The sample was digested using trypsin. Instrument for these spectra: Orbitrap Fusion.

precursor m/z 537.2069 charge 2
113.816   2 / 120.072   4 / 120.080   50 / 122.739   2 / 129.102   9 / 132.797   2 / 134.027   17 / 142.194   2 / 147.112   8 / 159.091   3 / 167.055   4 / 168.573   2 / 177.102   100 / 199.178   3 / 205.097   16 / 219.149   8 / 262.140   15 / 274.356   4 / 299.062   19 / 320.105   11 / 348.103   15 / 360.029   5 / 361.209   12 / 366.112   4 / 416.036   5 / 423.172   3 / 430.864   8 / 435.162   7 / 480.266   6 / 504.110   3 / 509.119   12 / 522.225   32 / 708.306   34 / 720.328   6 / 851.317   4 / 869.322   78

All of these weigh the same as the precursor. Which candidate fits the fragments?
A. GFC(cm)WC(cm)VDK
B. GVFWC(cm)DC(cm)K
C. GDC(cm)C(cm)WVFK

Candidate A, GFC(cm)WC(cm)VDK. Count of matched b and y ions: 9 for A, 1 for B and 1 for C.

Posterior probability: 99%
Labelled peaks:
  120.080 imm. F
  129.102 y1-H2O
  147.112 y1
  159.091 imm. W
  177.102 a2
  205.097 b2
  262.140 y2
  348.103 b3-H2O
  361.209 y3
  366.112 b3
  435.162 y6 2+
  509.119 C(cm)WC(cm) internal
  522.225 y4
  708.306 y5
  851.317 y6-H2O
  869.322 y6